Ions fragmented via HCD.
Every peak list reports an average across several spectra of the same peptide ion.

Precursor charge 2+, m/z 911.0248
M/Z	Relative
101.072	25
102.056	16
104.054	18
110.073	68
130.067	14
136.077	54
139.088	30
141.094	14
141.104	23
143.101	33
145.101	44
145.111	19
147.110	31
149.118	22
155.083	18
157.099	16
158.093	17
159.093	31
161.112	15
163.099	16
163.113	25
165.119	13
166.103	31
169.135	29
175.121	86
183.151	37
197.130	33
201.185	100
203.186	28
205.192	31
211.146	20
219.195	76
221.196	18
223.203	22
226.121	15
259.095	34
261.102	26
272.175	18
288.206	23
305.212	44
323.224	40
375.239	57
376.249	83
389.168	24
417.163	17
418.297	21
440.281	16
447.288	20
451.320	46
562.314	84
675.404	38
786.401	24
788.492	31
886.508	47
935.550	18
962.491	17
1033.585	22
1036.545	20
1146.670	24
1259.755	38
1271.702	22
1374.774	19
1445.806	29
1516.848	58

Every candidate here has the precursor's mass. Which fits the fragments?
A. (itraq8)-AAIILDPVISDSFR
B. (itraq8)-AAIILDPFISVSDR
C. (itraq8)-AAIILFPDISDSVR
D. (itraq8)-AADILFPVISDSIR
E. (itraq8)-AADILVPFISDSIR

Option: D; peptide: (itraq8)-AADILFPVISDSIR.

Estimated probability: 0.99
Annotation: 175.121 -> y1+; 288.206 -> y2+; 375.239 -> y3+; 886.508 -> y8+; 1033.585 -> y9+; 1146.670 -> y10+; 1259.755 -> y11+; 1374.774 -> y12+; 1445.806 -> y13+; 376.249 -> b1+; 447.288 -> b2+; 562.314 -> b3+; 675.404 -> b4+; 788.492 -> b5+; 935.550 -> b6+; 158.093 -> y1-NH3+; 305.212 -> tag ion